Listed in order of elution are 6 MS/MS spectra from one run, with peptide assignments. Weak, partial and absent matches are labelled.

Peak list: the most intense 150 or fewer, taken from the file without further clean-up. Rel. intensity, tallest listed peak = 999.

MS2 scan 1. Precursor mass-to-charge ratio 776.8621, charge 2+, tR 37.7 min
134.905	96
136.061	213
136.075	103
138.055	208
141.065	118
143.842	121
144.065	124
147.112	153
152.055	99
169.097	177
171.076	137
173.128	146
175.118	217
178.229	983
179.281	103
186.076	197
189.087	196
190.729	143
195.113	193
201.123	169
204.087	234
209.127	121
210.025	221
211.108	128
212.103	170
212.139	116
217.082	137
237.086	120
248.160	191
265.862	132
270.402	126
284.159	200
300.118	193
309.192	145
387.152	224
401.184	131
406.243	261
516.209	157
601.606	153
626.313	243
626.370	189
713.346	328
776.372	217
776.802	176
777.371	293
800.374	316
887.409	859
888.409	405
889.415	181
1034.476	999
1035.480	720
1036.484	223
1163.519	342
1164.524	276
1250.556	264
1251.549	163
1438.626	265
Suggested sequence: ISTSEFSSSSGSFTK as its M+1 isotope (confidence 99%)
Mods: none
Calculated mass: 1550.7100 Da
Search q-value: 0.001
What each peak is:
ion	m/z
y1	147.112
internal-ST-18	171.076
a2	173.128
internal-ST	189.087
b2	201.123
internal-SE	217.082
y2	248.160
b3-18	284.159
y6	626.313
y7	713.346
y8	800.374
y9	887.409
y9 iso1	888.409
y9 iso2	889.415
y10	1034.476
y10 iso1	1035.480
y10 iso2	1036.484
y11	1163.519
y11 iso1	1164.524
y12	1250.556
y12 iso1	1251.549
y14	1438.626

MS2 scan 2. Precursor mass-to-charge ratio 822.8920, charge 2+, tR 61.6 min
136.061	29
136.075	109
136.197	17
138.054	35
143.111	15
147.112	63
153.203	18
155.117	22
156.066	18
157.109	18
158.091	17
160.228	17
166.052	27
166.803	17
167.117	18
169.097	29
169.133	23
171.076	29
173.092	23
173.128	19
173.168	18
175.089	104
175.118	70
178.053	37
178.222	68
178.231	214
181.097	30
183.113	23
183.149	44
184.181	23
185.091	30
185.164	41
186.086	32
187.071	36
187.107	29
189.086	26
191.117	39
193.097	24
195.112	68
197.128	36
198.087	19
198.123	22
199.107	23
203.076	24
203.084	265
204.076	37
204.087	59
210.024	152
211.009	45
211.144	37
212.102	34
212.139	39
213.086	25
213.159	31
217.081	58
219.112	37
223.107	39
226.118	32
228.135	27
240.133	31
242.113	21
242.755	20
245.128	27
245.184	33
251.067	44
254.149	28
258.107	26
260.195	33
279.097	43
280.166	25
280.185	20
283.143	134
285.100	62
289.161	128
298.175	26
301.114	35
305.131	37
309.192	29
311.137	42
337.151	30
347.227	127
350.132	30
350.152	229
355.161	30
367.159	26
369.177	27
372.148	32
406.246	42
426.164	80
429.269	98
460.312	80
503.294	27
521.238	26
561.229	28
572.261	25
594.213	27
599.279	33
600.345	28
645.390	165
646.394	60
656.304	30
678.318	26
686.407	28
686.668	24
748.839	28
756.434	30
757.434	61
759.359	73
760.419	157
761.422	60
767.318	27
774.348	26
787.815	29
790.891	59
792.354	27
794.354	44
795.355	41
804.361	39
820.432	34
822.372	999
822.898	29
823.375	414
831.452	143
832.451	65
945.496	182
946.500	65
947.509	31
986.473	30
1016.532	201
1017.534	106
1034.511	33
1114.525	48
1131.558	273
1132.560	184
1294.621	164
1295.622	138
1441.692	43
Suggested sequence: MAFYDANADGQISIK as its M+1 isotope (confidence 99%)
Mods: none
Calculated mass: 1642.7661 Da
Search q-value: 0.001
What each peak is:
ion	m/z
imm(Y)	136.075
y1	147.112
internal-AN-28	158.091
a2	175.089
internal-AN	186.086
internal-DA	187.071
internal-AF-28	191.117
b2	203.084
b2 iso1	204.087
internal-AF	219.112
y2	260.195
internal-YD	279.097
internal-FY-28	283.143
internal-DAN	301.114
internal-FY	311.137
y3	347.227
internal-YDA	350.132
b3	350.152
internal-DANA	372.148
internal-FYD	426.164
y4	460.312
y6	645.390
y6 iso1	646.394
y7	760.419
y7 iso1	761.422
y8	831.452
y8 iso1	832.451
y9	945.496
y9 iso1	946.500
y9 iso2	947.509
y10	1016.532
y10 iso1	1017.534
y11-17	1114.525
y11	1131.558
y11 iso1	1132.560
y12	1294.621
y12 iso1	1295.622
y13	1441.692

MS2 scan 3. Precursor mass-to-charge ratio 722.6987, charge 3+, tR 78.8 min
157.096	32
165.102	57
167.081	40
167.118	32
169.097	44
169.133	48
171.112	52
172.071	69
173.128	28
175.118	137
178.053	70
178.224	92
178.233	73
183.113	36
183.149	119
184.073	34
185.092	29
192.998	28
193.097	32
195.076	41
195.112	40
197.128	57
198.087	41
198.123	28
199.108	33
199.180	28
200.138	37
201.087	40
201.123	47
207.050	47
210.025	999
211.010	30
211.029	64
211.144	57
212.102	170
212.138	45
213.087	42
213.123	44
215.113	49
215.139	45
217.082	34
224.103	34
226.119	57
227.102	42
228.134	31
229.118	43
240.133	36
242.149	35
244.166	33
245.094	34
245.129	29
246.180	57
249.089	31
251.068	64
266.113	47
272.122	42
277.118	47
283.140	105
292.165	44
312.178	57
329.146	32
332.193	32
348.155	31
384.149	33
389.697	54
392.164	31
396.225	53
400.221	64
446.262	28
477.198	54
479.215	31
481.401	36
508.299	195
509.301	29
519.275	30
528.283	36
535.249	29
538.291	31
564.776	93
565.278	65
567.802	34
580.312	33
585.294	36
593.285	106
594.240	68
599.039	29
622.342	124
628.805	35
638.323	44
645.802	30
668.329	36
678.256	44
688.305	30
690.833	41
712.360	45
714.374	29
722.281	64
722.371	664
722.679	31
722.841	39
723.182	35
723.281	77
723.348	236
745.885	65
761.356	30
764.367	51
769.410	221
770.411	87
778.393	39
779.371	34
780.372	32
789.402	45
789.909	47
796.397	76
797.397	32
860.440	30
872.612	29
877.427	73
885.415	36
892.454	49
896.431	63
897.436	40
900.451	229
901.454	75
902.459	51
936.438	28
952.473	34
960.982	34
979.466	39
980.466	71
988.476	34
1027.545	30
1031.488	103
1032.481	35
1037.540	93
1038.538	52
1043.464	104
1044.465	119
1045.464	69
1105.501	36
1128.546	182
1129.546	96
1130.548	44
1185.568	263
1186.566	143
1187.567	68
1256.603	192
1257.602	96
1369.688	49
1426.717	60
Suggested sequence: NPAIQNTGIAGPMMFNPVHR as its M+1 isotope (confidence 99%)
Mods: none
Calculated mass: 2164.0670 Da
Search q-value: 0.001
What each peak is:
ion	m/z
y1	175.118
b2-17	195.076
b2	212.102
internal-AGP	226.119
internal-GIA	242.149
b3-17	266.113
b3	283.140
y2	312.178
b4	396.225
y4	508.299
y4 iso1	509.301
y9^2	564.776
y9^2 iso1	565.278
y10^2	593.285
y5	622.342
y11^2	628.805
b6	638.323
y6	769.410
y6 iso1	770.411
b8-18	778.393
b8-17	779.371
b8-17 iso1	780.372
b8	796.397
b8 iso1	797.397
b9-17	892.454
y7	900.451
y7 iso1	901.454
y7 iso2	902.459
y8	1031.488
b11	1037.540
b11 iso1	1038.538
y9	1128.546
y9 iso1	1129.546
y9 iso2	1130.548
y10	1185.568
y10 iso1	1186.566
y10 iso2	1187.567
y11	1256.603
y11 iso1	1257.602
y12	1369.688
y13	1426.717

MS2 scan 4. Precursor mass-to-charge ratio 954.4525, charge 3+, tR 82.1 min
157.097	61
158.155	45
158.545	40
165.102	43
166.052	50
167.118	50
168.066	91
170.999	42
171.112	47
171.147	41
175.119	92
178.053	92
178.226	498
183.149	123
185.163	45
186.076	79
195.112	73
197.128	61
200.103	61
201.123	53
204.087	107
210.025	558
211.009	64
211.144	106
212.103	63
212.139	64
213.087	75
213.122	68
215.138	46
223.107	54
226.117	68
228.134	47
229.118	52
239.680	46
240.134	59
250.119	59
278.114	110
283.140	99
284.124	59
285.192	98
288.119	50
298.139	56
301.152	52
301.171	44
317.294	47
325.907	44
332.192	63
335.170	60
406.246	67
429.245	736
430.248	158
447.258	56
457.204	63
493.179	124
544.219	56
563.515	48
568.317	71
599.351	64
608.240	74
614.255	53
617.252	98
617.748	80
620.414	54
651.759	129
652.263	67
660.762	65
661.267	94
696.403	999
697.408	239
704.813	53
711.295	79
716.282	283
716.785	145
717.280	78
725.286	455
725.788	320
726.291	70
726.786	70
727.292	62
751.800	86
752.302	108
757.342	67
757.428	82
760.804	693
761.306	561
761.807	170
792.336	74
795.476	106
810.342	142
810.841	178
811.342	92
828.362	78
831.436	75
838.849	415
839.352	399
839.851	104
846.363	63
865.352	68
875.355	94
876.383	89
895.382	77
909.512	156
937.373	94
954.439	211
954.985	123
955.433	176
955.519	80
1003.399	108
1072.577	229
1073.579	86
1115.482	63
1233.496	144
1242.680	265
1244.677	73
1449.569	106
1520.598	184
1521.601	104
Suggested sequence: N[-17.0265]NGHSPHFETESEAVGLYNVPGLPGQK (confidence 35%); alternatively NN[-17.0265]GHSPHFETESEAVGLYNVPGLPGQK (confidence 35%); alternatively another sequence or form (confidence 30%)
Same sequence; the site is what is uncertain.
What each peak is (best match):
ion	m/z
internal-VG	157.097
internal-AV	171.112
internal-LP-28	183.149
internal-VP	197.128
internal-LP	211.144
internal-AVG	228.134
internal-YN-28	250.119
internal-YN	278.114
internal-PGQ	283.140
internal-SEA	288.119
y3	332.192
y4	429.245
y4 iso1	430.248
b5	493.179
b10-17^2	544.219
y6	599.351
b11-18^2	608.240
b11^2	617.252
b11^2 iso1	617.748
b12-18^2	651.759
b12-18^2 iso1	652.263
b12^2	660.762
b12^2 iso1	661.267
y7	696.403
y7 iso1	697.408
b13-18^2	716.282
b13-18^2 iso1	716.785
b13^2	725.286
b13^2 iso1	725.788
b13^2 iso2	726.291
b13^2 iso3	726.786
b14-18^2	751.800
b14-18^2 iso1	752.302
b14^2	760.804
b14^2 iso1	761.306
b14^2 iso2	761.807
y8	795.476
b15^2	810.342
b15^2 iso1	810.841
b15^2 iso2	811.342
b16^2	838.849
b16^2 iso1	839.352
b16^2 iso2	839.851
b17^2	895.382
y9	909.512
b9	1003.399
y10	1072.577
y10 iso1	1073.579
b11	1233.496
y12	1242.680
b13	1449.569
b14	1520.598
b14 iso1	1521.601

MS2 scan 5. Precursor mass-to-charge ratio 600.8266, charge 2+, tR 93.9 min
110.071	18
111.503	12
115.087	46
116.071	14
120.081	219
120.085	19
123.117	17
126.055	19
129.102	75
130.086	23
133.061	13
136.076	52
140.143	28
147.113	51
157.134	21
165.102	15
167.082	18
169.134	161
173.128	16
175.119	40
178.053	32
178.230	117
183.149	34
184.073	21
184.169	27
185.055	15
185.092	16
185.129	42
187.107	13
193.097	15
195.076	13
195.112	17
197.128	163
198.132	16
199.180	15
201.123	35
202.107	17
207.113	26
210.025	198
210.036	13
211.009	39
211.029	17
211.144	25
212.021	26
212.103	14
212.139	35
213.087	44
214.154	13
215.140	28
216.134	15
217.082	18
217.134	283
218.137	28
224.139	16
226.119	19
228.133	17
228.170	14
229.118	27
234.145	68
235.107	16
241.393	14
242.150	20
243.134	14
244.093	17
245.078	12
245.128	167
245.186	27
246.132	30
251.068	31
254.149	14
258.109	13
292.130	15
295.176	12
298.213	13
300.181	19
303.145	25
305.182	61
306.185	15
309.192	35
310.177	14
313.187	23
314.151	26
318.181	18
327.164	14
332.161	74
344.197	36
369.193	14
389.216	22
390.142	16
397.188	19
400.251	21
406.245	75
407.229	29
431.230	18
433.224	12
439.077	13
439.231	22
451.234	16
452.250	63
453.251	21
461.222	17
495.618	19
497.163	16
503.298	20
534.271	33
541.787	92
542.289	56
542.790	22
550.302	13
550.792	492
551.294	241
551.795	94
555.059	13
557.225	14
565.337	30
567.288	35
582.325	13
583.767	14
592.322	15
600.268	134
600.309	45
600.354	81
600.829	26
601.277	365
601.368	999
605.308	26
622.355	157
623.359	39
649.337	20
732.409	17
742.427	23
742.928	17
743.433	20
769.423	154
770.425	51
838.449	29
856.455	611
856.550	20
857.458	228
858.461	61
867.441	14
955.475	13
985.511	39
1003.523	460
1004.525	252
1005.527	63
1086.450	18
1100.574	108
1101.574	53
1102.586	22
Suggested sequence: VPFSFGLFASK as its M+1 isotope (confidence 99%)
Mods: none
Calculated mass: 1198.6386 Da
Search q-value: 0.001
What each peak is:
ion	m/z
imm(F)	120.081
y1-18	129.102
y1-17	130.086
y1	147.113
a2	169.134
b2	197.128
b2 iso1	198.132
internal-FS-28	207.113
y2-18	216.134
internal-PF-28	217.134
internal-PF-28 iso1	218.137
y2	234.145
internal-FS	235.107
internal-PF	245.128
internal-PF iso1	246.132
internal-SFG	292.130
y3	305.182
y3 iso1	306.185
internal-PFS-18	314.151
internal-FGL	318.181
internal-PFS	332.161
b3	344.197
internal-GLFA	389.216
b4	431.230
y4	452.250
y4 iso1	453.251
y10-18^2	541.787
y10-18^2 iso1	542.289
y10-18^2 iso2	542.790
y10^2	550.792
y10^2 iso1	551.294
y10^2 iso2	551.795
y5	565.337
y6	622.355
y6 iso1	623.359
internal-PFSFGL	649.337
y7	769.423
y7 iso1	770.425
y8-18	838.449
y8	856.455
y8 iso1	857.458
y8 iso2	858.461
y9-18	985.511
y9	1003.523
y9 iso1	1004.525
y9 iso2	1005.527
y10	1100.574
y10 iso1	1101.574
y10 iso2	1102.586

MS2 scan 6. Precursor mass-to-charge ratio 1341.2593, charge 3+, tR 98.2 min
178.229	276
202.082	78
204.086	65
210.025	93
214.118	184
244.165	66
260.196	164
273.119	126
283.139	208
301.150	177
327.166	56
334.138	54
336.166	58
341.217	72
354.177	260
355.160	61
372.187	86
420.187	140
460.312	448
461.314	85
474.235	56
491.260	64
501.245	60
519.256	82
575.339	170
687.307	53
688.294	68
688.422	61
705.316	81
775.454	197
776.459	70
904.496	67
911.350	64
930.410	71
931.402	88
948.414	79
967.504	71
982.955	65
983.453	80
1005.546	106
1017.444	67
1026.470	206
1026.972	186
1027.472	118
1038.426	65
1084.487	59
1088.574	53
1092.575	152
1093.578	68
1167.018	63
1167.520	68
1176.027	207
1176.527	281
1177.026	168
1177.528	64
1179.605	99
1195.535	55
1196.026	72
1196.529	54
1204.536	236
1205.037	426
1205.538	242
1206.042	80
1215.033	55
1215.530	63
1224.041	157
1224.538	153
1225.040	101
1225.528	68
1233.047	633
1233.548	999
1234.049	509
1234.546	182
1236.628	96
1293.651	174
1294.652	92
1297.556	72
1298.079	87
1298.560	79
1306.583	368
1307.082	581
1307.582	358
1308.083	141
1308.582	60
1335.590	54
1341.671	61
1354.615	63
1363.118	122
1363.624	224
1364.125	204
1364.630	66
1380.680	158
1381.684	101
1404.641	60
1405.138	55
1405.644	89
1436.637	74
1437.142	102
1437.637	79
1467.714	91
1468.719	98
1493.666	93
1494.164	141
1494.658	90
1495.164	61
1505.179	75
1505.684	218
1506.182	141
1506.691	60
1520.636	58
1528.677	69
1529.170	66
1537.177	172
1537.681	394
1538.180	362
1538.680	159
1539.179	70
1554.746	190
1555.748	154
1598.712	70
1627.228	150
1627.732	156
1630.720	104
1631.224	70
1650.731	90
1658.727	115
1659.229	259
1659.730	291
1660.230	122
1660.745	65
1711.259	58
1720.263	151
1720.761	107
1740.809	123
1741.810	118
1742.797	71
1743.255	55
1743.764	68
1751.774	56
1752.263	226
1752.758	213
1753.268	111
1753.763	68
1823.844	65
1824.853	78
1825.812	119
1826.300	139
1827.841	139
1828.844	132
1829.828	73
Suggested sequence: VNSAFGEGWSNM[+15.9949]LFGGPSDSHSGESSSGGSSTESLDSILK as its M+1 isotope (confidence 98%)
Mods: oxidation on M12
Calculated mass: 4019.7603 Da
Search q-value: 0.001
What each peak is:
ion	m/z
internal-NS	202.082
b2	214.118
y2	260.196
internal-NSA	273.119
b3-18	283.139
b3	301.150
internal-FGE	334.138
b4-18	354.177
b4-17	355.160
b4	372.187
internal-NSAF	420.187
y4	460.312
y4 iso1	461.314
a5	491.260
b5-18	501.245
b5	519.256
y5	575.339
b7-18	687.307
b7-17	688.294
y6	688.422
b7	705.316
y7	775.454
y7 iso1	776.459
y8	904.496
b9-18	930.410
b9	948.414
y20^2	982.955
y20^2 iso1	983.453
y9	1005.546
b10-18	1017.444
y21^2	1026.470
y21^2 iso1	1026.972
y21^2 iso2	1027.472
y10	1092.575
y10 iso1	1093.578
y24-18^2	1167.018
y24-18^2 iso1	1167.520
y24^2	1176.027
y24^2 iso1	1176.527
y24^2 iso2	1177.026
y24^2 iso3	1177.528
y11	1179.605
y25-18^2	1195.535
y25^2	1204.536
y25^2 iso1	1205.037
y25^2 iso2	1205.538
y25^2 iso3	1206.042
y26-18^2	1224.041
y26-18^2 iso1	1224.538
y26-18^2 iso2	1225.040
y26^2	1233.047
y26^2 iso1	1233.548
y26^2 iso2	1234.049
y26^2 iso3	1234.546
y12	1236.628
y13	1293.651
y13 iso1	1294.652
y27^2	1306.583
y27^2 iso1	1307.082
y27^2 iso2	1307.582
y27^2 iso3	1308.083
y28-17^2	1354.615
y28^2	1363.118
y28^2 iso1	1363.624
y28^2 iso2	1364.125
y28^2 iso3	1364.630
y14	1380.680
y14 iso1	1381.684
y29-64^2	1404.641
y29-64^2 iso1	1405.138
y29-64^2 iso2	1405.644
y29^2	1436.637
y29^2 iso1	1437.142
y29^2 iso2	1437.637
y15	1467.714
y15 iso1	1468.719
y30^2	1493.666
y30^2 iso1	1494.164
y30^2 iso2	1494.658
y30^2 iso3	1495.164
y31-64^2	1505.179
y31-64^2 iso1	1505.684
y31-64^2 iso2	1506.182
y31-64^2 iso3	1506.691
y31-17^2	1528.677
y31-17^2 iso1	1529.170
y31^2	1537.177
y31^2 iso1	1537.681
y31^2 iso2	1538.180
y31^2 iso3	1538.680
y16	1554.746
y16 iso1	1555.748
y33^2	1658.727
y33^2 iso1	1659.229
y33^2 iso2	1659.730
y33^2 iso3	1660.230
y18	1740.809
y18 iso1	1741.810
y35-17^2	1743.255
y35-17^2 iso1	1743.764
y35^2	1751.774
y35^2 iso1	1752.263
y35^2 iso2	1752.758
y35^2 iso3	1753.268
y19	1827.841
y19 iso1	1828.844

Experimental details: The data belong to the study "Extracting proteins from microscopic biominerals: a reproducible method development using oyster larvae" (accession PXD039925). In terms of species, the sample is from Magallana hongkongensis. Method development for extracting proteins from microscopic biominerals, using the larval shells of the Hong Kong oyster. Shell proteins were extracted and analysed by bottom-up proteomics to establish a reproducible workflow. Recorded for this sample: material: larval shell; time: larva. The proteins underwent trypsin digestion. Fragment spectra were generated by HCD and measured on Orbitrap Fusion Lumos.